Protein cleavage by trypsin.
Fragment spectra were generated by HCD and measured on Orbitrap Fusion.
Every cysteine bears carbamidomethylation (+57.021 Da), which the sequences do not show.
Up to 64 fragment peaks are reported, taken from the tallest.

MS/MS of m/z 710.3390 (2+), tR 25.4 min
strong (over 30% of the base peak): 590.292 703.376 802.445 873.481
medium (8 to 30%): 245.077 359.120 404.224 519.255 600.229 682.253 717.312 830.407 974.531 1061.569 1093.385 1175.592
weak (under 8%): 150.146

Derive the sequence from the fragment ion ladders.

The precursor ion (m/z 710.3390, charge 2+) has a neutral mass of 1418.663 Da.

y series read C-terminus first; origin at water plus a proton (19.018):
y? 404.224: +385.206 = a gap that this step does not resolve
y? 519.255: +115.031 = D
y? 590.292: +71.037 = A
y? 703.376: +113.084 = L/I
y? 802.445: +99.069 = V
y? 873.481: +71.036 = A
y? 974.531: +101.050 = T
y? 1061.569: +87.038 = S
y? 1175.592: +114.023 = N
Step from the last y ion to MH+: 244.08 = perhaps D + E, or M(+15.99) + P (order unknown)

Reading from the N-terminal end, the b series starts at a proton (1.007):
b2 245.077: +244.070 = perhaps D + E, or M(+15.99) + P (order unknown)
b3 359.120: +114.043 = N
b? 717.312: +358.192 = a gap that this step does not resolve

That gives (244.070 Da)NSTAVLAD(385.206 Da); these steps do not settle the rest. L = Leu or Ile.

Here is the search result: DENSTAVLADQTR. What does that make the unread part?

- DE: calculated 244.070, observed 244.070
- QTR: calculated 385.207, observed 385.206
Peptide mass: 1418.664 Da (calculated).

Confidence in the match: secure
Fragment assignments:
245.08,b2
359.12,b3
404.22,y3
519.26,y4
590.29,y5
600.23,b6-H2O
703.38,y6
717.31,b7
802.45,y7
873.48,y8
974.53,y9
1061.57,y10
1175.59,y11